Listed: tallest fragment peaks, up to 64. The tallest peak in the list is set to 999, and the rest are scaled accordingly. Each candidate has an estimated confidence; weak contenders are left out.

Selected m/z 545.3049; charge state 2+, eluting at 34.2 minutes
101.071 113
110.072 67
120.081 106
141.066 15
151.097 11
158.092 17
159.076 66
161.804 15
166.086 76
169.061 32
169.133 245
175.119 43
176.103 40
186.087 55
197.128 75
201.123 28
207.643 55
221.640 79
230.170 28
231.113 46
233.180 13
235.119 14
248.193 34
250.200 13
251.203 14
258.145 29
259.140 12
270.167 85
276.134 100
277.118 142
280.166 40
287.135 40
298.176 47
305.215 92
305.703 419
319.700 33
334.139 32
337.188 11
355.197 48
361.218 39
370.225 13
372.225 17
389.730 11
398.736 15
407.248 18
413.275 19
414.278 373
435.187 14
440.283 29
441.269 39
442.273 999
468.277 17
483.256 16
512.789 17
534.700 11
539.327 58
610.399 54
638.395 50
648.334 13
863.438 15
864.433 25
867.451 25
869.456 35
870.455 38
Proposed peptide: [TMTpro]-HPVTGQF
Reliability: 98%
Modifications: a TMTpro tag on the N-terminus
Theoretical neutral mass: 1088.5939 Da
Error: +1.2 ppm
Matched intensity: 70%
Bond coverage: 6 of 6
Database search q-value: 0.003
Observed mass: 1088.595 Da
Termini: one end was not made by the enzyme
Matched peaks: 442.273 b1, 414.278 a1, 169.133 internal PV-CO, 277.118 y2-NH3, 101.071 imm(Q), 120.081 imm(F), 276.134 y2-H2O, 305.215 intact tag, 166.086 y1, 197.128 internal PV, 110.072 imm(H), 159.076 internal TG, 539.327 b2, 186.087 internal GQ, 610.399 a3, 638.395 b3, 355.197 internal PVTG, 298.176 internal PVT, 280.166 internal PVT-H2O, 287.135 internal TGQ, 361.218 b4-H2O++, 334.139 y3-NH3, 258.145 internal VTG, 201.123 internal VT, 158.092 internal GQ-CO, 483.256 internal PVTGQ, 141.066 internal TG-H2O, 398.736 b5++, 435.187 y4-NH3, 648.334 y6, 370.225 b4++, 389.730 b5-H2O++

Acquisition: Species: Homo sapiens. Sample details: strain: PC3; fraction: 7. The proteins were cleaved with trypsin. For these measurements the instrument was Q Exactive and fragmentation was done by HCD.